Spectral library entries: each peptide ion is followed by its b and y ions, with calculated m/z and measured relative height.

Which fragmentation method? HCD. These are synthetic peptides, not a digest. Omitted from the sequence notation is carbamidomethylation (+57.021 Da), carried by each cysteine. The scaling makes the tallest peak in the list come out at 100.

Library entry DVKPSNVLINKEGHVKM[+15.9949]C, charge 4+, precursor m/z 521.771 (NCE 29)
{179.048, 100} y1
{215.103, 8} b2
{321.166, 3} b6 2+
{326.084, 3} y2
{370.701, 4} b7 2+
{374.167, 2} y6 2+
{411.202, 1} y10 3+
{448.897, 4} y11 3+
{454.179, 4} y3
{481.920, 3} y12 3+
{502.736, 4} y8 2+
{511.279, 2} b14 3+
{527.282, 2} b5
{553.247, 2} y4
{559.758, 16} y9 2+
{581.296, 18} y15 3+
{616.300, 38} y10 2+
{623.994, 14} y16 3+
{641.325, 23} b6
{672.842, 28} y11 2+
{722.376, 3} y12 2+
{740.394, 10} b7
{747.328, 2} y6
{779.397, 3} y13 2+
{822.913, 2} y14 2+
{853.478, 3} b8

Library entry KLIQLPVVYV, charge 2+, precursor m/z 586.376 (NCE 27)
{118.086, 8} y1
{281.150, 56} y2
{347.237, 7} b6 2+
{355.270, 1} b3
{380.218, 3} y3
{396.771, 3} b7 2+
{446.305, 5} b8 2+
{483.329, 2} b4
{527.837, 2} b9 2+
{576.339, 5} y5
{596.413, 12} b5
{689.423, 1} y6
{792.534, 33} b7
{891.603, 100} b8
{1054.666, 17} b9

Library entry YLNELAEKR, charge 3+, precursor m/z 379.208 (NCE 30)
{175.119, 35} y1
{252.150, 12} y4 2+
{277.155, 8} b2
{303.214, 51} y2
{308.692, 12} y5 2+
{373.214, 10} y6 2+
{391.198, 6} b3
{430.235, 41} y7 2+
{432.257, 30} y3
{486.777, 21} y8 2+
{503.294, 100} y4
{520.240, 4} b4
{616.378, 88} y5
{745.420, 49} y6
{859.463, 24} y7

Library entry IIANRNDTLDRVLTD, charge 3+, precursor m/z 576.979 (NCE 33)
{134.045, 3} y1
{227.175, 8} b2
{235.092, 5} y2
{298.213, 1} b3
{348.177, 1} y3
{399.217, 1} b7 2+
{416.232, 1} y7 2+
{449.741, 1} b8 2+
{568.357, 1} b5
{581.291, 1} y10 2+
{603.346, 5} y5
{641.847, 3} b11 2+
{659.341, 1} y11 2+
{682.399, 1} b6
{691.381, 4} b12 2+
{716.363, 5} y12 2+
{718.373, 4} y6
{747.923, 5} b13 2+
{751.882, 100} y13 2+
{797.426, 1} b7
{798.447, 2} b14 2+
{808.424, 28} y14 2+
{831.457, 3} y7
{898.474, 1} b8
{932.505, 3} y8
{1047.532, 1} y9
{1126.585, 1} b10
{1161.575, 1} y10

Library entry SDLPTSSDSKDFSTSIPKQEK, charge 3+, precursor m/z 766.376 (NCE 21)
{147.113, 6} y1
{203.066, 9} b2
{315.184, 2} y5 2+
{316.150, 23} b3
{404.214, 2} y3
{413.203, 4} b4
{465.766, 3} y8 2+
{509.282, 2} y9 2+
{582.817, 6} y10 2+
{601.283, 2} b6
{629.362, 29} y5
{640.330, 2} y11 2+
{684.302, 2} b13 2+
{704.378, 2} y12 2+
{742.446, 2} y6
{747.894, 5} y13 2+
{778.342, 3} b15 2+
{805.407, 4} y14 2+
{829.478, 4} y7
{834.884, 3} b16 2+
{848.923, 10} y15 2+
{892.439, 12} y16 2+
{930.525, 2} y8
{942.963, 15} y17 2+
{991.489, 100} y18 2+
{1048.031, 3} y19 2+
{1076.008, 4} b20 2+

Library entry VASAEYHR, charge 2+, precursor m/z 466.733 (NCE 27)
{171.113, 37} b2
{175.119, 11} y1
{258.145, 8} b3
{312.178, 7} y2
{338.164, 4} y5 2+
{381.680, 41} y6 2+
{417.199, 27} y7 2+
{458.225, 12} b5
{475.241, 13} y3
{604.284, 25} y4
{675.321, 20} y5
{762.353, 100} y6
{833.390, 36} y7

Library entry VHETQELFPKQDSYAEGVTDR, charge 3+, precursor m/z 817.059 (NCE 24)
{175.119, 14} y1
{237.135, 75} b2
{366.177, 33} b3
{547.283, 20} y5
{724.326, 16} b6
{733.350, 72} y13 2+
{747.363, 20} y7
{806.884, 23} y14 2+
{837.410, 20} b7
{863.426, 8} y15 2+
{927.947, 9} y16 2+
{984.479, 37} b8
{997.458, 20} y9
{1042.500, 32} y18 2+
{1107.021, 100} y19 2+
{1112.485, 14} y10
{1240.544, 15} y11
{1465.692, 8} y13

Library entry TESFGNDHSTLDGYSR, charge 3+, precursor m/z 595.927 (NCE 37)
{175.119, 78} y1
{231.098, 75} b2
{262.151, 23} y2
{425.214, 15} y3
{482.236, 100} y4
{518.246, 14} y9 2+
{575.760, 8} y10 2+
{597.263, 42} y5
{661.292, 30} y12 2+
{734.826, 16} y13 2+
{778.342, 34} y14 2+
{811.394, 49} y7
{898.427, 79} y8
{1035.485, 21} y9

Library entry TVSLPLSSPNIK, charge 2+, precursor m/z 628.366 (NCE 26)
{147.113, 1} y1
{201.123, 41} b2
{260.197, 1} y2
{288.155, 29} b3
{374.240, 1} y3
{379.724, 1} y7 2+
{401.239, 6} b4
{428.250, 46} y8 2+
{471.293, 6} y4
{484.792, 6} y9 2+
{498.292, 1} b5
{528.308, 1} y10 2+
{558.325, 5} y5
{577.843, 1} y11 2+
{611.376, 1} b6
{645.357, 7} y6
{698.408, 1} b7
{758.441, 4} y7
{785.440, 1} b8
{855.493, 100} y8
{968.578, 4} y9
{996.536, 1} b10
{1055.609, 32} y10
{1109.620, 1} b11
{1154.678, 1} y11

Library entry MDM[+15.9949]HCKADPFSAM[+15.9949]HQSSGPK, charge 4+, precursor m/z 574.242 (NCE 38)
{147.113, 58} y1
{244.166, 54} y2
{247.075, 34} b2
{301.187, 46} y3
{370.688, 51} y7 2+
{388.219, 36} y4
{394.110, 17} b3
{410.151, 21} b6 2+
{444.206, 20} y8 2+
{475.251, 82} y5
{503.183, 100} b8 2+
{523.240, 63} y10 2+
{531.169, 23} b4
{596.774, 41} y11 2+
{603.310, 75} y6
{645.301, 95} y12 2+
{740.369, 96} y7
{819.295, 18} b6
{887.404, 34} y8
{1045.473, 31} y10